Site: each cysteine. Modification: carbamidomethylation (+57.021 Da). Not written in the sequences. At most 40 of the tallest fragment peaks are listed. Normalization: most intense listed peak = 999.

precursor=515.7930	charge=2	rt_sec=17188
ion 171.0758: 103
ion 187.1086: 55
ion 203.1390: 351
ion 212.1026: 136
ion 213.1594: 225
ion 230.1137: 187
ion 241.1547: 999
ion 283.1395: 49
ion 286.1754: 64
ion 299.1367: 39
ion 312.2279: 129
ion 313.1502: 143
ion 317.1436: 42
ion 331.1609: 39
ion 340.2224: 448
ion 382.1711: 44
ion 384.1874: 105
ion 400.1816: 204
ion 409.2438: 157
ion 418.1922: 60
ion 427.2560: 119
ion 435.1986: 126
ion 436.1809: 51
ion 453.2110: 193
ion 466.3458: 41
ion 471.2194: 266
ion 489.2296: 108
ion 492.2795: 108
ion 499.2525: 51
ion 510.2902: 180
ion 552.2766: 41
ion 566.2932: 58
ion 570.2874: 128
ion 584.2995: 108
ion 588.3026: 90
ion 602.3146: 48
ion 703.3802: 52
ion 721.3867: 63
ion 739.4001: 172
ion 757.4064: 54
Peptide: (fo)-LVVSTQTALA
Estimated confidence: 0.80
Other contenders: LVVS(fo)TQTALA, 0.10
Protein match: Albumin (ALB, P02769)
Location: 598-607
Observed mass: 1029.571 Da
Labelled peaks for the first candidate: 241.1547 -> b2 | 340.2224 -> b3 | 203.1390 -> y2 | 213.1594 -> a2 | 230.1137 -> internal-TQ | 510.2902 -> b5-18 | 739.4001 -> b7-18 | 409.2438 -> b4-18 | 313.1502 -> internal-TQT-18 | 212.1026 -> internal-TQ-18 | 312.2279 -> a3 | 427.2560 -> b4 | 286.1754 -> internal-VVS | 418.1922 -> internal-STQT | 187.1086 -> internal-VS | 757.4064 -> b7 | 317.1436 -> internal-STQ | 331.1609 -> internal-TQT | 299.1367 -> internal-STQ-18

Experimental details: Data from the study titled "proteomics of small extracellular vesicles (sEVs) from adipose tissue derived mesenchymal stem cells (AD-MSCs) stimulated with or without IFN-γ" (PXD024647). Sample source (organism): Homo sapiens. The study asks how interferon-gamma pre-conditioning of human adipose tissue-derived mesenchymal stem cells changes the protein cargo of their small extracellular vesicles, which are tested as a therapy for liver cirrhosis. Vesicles from unstimulated and IFN-gamma-stimulated cells were compared by label-free proteomics, one preparation per condition. Recorded for this sample: strain: adipose tissue-derived mesenchymal stem cells (passage 4); material: small extracellular vesicles from culture supernatant; treatment: none (control); medium: serum-free advanced DMEM with GlutaMAX; time: 48 h conditioning; extract: ultracentrifugation-enriched small extracellular vesicles, tryptic digest. Digested with trypsin. Spectra from Q Exactive HF.